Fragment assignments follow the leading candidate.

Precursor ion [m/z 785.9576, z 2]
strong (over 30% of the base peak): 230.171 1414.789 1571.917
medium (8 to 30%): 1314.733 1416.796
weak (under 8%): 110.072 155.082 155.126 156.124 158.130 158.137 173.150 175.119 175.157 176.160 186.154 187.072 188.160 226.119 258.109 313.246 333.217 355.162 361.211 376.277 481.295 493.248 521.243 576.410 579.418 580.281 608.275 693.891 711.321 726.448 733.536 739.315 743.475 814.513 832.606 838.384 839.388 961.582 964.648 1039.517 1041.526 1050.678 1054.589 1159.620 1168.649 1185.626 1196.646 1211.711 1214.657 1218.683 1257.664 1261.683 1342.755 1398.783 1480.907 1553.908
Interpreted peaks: {"376.28": "y1 +K(+229.16)", "733.54": "y2 +K(+229.16)", "832.61": "y3 +V", "1050.68": "y5 +SM", "361.21": "b1 +(+229.16)-M", "521.24": "b2 +C(+57.02)", "608.28": "b3 +S", "739.32": "b4 +M", "838.38": "b5 +V", "333.22": "a1", "493.25": "a2", "580.28": "a3", "711.32": "a4", "230.17": "tag ion"}
Candidate: (+229.16)-MC(+57.02)SMVK(+229.16)K(+229.16)
Match probability: 90%
PTMs: a TMT 6/10/11-plex tag on the N-terminus, carbamidomethylation on C2, a TMT 6/10/11-plex tag on K6 and a TMT 6/10/11-plex tag on K7; Chemical formula: C59[13C]12H126N13[15N]3O16S3; Monoisotopic mass: 1569.9013 Da; Precursor error: -0.4 ppm; Intensity explained: 23%; Cleavages seen: 6 of 6; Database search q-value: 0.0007; Protein: Small ribosomal subunit protein eS1 (RPS3A, P61247); Residues whose order the peaks leave open: none

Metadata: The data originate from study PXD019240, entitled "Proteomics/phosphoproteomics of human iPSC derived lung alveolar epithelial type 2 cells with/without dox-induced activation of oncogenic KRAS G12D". The sample was obtained from Homo sapiens. Conditions of this sample: strain: iPSC line with NKX2-1 GFP and SFTPC tdTomato reporters; material: iPSC-derived alveolar epithelial type 2 cells; genotype: doxycycline-inducible KRAS G12D in AAVS1; extract: whole proteome; tmt mix: doxycycline vs vehicle. The protease here was trypsin. MS/MS acquired on Q Exactive HF-X. Where isotope peaks gave a fragment's charge, it was converted to its singly charged m/z.